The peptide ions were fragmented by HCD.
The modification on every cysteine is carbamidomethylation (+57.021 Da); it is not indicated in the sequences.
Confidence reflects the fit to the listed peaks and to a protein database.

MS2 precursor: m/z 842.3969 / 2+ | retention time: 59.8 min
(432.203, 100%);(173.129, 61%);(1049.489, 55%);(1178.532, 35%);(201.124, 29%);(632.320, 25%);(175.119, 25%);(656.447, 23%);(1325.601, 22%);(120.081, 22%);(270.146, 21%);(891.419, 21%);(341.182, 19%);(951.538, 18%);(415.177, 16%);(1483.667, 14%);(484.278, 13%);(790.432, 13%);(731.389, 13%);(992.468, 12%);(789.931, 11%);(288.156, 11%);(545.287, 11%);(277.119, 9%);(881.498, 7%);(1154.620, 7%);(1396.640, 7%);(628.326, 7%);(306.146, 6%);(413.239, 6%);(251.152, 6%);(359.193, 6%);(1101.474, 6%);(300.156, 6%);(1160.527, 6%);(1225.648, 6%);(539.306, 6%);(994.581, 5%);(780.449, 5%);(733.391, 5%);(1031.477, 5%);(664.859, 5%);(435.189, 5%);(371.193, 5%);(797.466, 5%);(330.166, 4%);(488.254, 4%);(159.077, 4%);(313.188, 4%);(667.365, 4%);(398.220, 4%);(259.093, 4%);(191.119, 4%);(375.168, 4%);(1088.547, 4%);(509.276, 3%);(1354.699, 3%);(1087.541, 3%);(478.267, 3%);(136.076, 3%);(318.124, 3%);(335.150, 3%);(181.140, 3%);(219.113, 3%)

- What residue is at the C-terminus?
  R (arginine).

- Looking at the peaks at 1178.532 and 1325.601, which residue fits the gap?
  They sit 147.069 apart, and that matches phenylalanine (F) (residue mass 147.068).

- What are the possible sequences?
  SISAFEGTCVSIPCR
Confidence in the match: 99%

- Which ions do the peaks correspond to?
  y3 (432.203) | a2 (173.129) | y9 (1049.489) | y10 (1178.532) | b2 (201.124) | y5 (632.320) | y1 (175.119) | y11 (1325.601) | immonium F (120.081) | b3-H2O (270.146) | y7 (891.419) | b4-H2O (341.182) | y3-NH3 (415.177) | y13 (1483.667) | y6 (731.389) | y8 (992.468) | b3 (288.156) | y4 (545.287) | internal FE (277.119) | y12 (1396.640) | internal SAF (306.146) | b4 (359.193) | y10-H2O (1160.527) | y9-H2O (1031.477) | internal SAFE (435.189) | b5-H2O (488.254) | internal SA (159.077) | internal AF-CO (191.119) | y2-NH3 (318.124) | y2 (335.150) | internal AF (219.113)

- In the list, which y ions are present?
  y1, y2, y3, y4, y5, y6, y7, y8, y9, y10, y11, y12 and y13.

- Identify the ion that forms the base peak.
  At m/z 432.203 the ion is y3, which denotes the last 3 residues (PCR), charge 1+.